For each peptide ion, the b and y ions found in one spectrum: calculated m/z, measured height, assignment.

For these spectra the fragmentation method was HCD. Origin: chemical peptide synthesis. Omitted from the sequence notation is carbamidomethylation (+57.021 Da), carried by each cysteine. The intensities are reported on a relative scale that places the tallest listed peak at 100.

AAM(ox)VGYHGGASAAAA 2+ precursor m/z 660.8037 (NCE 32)
143.0815	55	b2
161.0921	81	y2
232.1292	11	y3
290.1169	38	b3
303.1663	5	y4
389.1853	9	b4
509.7242	100	b11^2
545.2427	73	b12^2
580.7613	20	b13^2
712.3373	7	y9
746.3290	11	b7
803.3505	4	b8
860.3719	5	b9
932.4221	15	y11
1018.4411	51	b11
1031.4905	9	y12
1089.4781	88	b12
1160.5153	59	b13

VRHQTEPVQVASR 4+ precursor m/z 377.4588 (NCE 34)
175.1190	38	y1
256.1768	10	b2
261.1508	13	b4^2
262.1510	24	y2
311.6746	27	b5^2
333.1881	86	y3
376.1959	67	b6^2
393.2357	19	b3
424.7223	100	b7^2
432.2565	80	y4
474.2565	15	b8^2
521.2943	21	b4
560.3151	17	y5
622.3420	5	b5
751.3846	40	b6
947.5057	8	b8

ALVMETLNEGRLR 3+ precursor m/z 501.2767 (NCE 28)
175.1190	2	y1
185.1284	18	b2
251.1664	1	y4^2
284.1969	5	b3
372.7092	1	y6^2
415.2374	1	b4
429.2512	2	y7^2
479.7751	10	y8^2
544.2964	31	y9^2
609.8166	82	y10^2
659.3508	100	y11^2
715.8928	3	y12^2
744.4111	1	y6

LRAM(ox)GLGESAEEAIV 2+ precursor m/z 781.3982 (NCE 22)
118.0863	1	y1
231.1703	9	y2
270.1924	1	b2
302.2074	1	y3
341.2296	1	b3
431.2500	1	y4
466.2369	1	b9^2
488.2650	1	b4
501.7555	1	b10^2
545.2864	1	b5
560.2926	1	y5
566.2768	4	b11^2
630.7981	23	b12^2
658.3705	4	b6
666.3167	100	b13^2
715.3920	1	b7
718.3618	1	y7
722.8586	45	b14^2
844.4346	2	b8
904.4258	1	y9
931.4666	1	b9
1002.5037	2	b10
1131.5463	2	b11
1260.5889	3	b12
1331.6260	11	b13

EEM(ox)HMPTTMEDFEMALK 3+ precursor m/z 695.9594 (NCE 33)
147.1128	99	y1
260.1969	39	y2
331.2340	48	y3
462.2745	51	y4
543.1868	24	b4
591.3171	24	y5
674.2272	84	b5
738.3855	51	y6
853.4124	83	y7
982.4550	100	y8
1113.4955	41	y9

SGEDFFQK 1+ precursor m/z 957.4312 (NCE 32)
147.1128	14	y1
274.1034	14	b3
275.1714	100	y2
389.1303	42	b4
422.2398	87	y3
536.1987	41	b5
569.3082	46	y4
683.2672	19	b6

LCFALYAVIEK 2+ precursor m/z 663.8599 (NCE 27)
147.1128	44	y1
274.1220	89	b2
389.2395	10	y3
421.1904	17	b3
492.2275	11	b4
607.3179	16	y10^2
722.4083	17	y6
835.4924	31	y7
906.5295	43	y8
1053.5979	100	y9

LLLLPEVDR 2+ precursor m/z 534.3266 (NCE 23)
175.1190	3	y1
227.1754	55	b2
308.1585	12	y5^2
340.2595	54	b3
364.7005	4	y6^2
421.2425	4	y7^2
453.3435	21	b4
477.7846	4	y8^2
615.3097	100	y5
728.3937	21	y6
841.4778	41	y7
954.5618	3	y8

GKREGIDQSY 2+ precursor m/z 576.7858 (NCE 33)
182.0812	56	y1
186.1237	3	b2
269.1132	48	y2
321.1901	4	b6^2
342.2248	8	b3
378.7036	49	b7^2
397.1718	8	y3
442.7329	27	b8^2
471.2674	5	b4
486.2489	38	b9^2
528.2889	7	b5
641.3729	37	b6
756.3999	100	b7
884.4584	45	b8
967.4479	8	y8
971.4905	12	b9

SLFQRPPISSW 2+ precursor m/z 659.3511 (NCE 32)
201.1234	43	b2
205.0972	100	y1
292.1292	64	y2
316.6794	2	b5^2
348.1918	8	b3
365.2057	9	b6^2
379.1612	9	y3
413.7321	9	b7^2
470.2742	3	b8^2
476.2504	2	b4
513.7902	3	b9^2
557.3062	3	b10^2
559.2931	2	y9^2
589.2980	7	y5
632.3515	68	b5
686.3508	73	y6
729.4042	3	b6
826.4570	15	b7
842.4519	41	y7
939.5411	40	b8
970.5105	51	y8
1026.5731	33	b9
1113.6051	24	b10
1117.5789	71	y9

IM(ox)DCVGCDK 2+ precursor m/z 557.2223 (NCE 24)
147.1128	4	y1
261.1267	42	b2
262.1397	7	y2
369.6491	1	y6^2
376.1537	9	b3
422.1704	4	y3
427.1626	1	y7^2
479.1919	33	y4
500.6803	42	y8^2
536.1843	5	b4
578.2603	12	y5
635.2527	7	b5
692.2742	1	b6
738.2909	14	y6
852.3049	1	b7
853.3179	100	y7
967.3318	3	b8
1000.3533	28	y8

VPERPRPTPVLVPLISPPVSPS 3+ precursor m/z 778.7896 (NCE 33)
106.0499	3	y1
197.1284	5	b2
203.1026	100	y2
290.1347	29	y3
326.1711	30	b3
583.3086	40	y6
621.8695	9	b11^2
670.3406	5	y7
671.4037	34	b12^2
719.9301	9	b13^2
776.4721	35	b14^2
833.0142	39	b15^2
876.5302	89	b16^2
933.5265	5	b8
973.5829	6	b18^2
1023.1171	30	b19^2
1066.6332	37	b20^2

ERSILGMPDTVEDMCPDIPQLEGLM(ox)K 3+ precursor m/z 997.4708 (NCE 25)
147.1128	4	y1
286.1510	2	b2
294.1482	6	y2
464.2537	16	y4
466.2495	31	y8^2
486.2671	4	b4
522.7916	4	y9^2
550.7739	6	b10^2
593.2963	10	y5
599.3511	19	b5
628.8314	41	y11^2
656.3726	4	b6
664.8294	3	b12^2
706.3804	9	y6
708.8467	14	y12^2
722.3428	30	b13^2
787.4131	68	b7
787.8631	4	b14^2
834.4390	3	y7
867.8784	9	b15^2
884.4658	4	b8
931.4918	100	y8
973.9183	9	b17^2
999.4928	4	b9
1030.4603	5	b18^2
1044.5758	6	y9
1100.5405	8	b10
1102.4996	8	y19^2
1159.6028	6	y10
1199.6089	12	b11
1256.6555	73	y11
1328.6515	9	b12
1416.6862	15	y12
1443.6785	9	b13
1574.7189	15	b14
1662.7535	4	y14
1734.7495	12	b15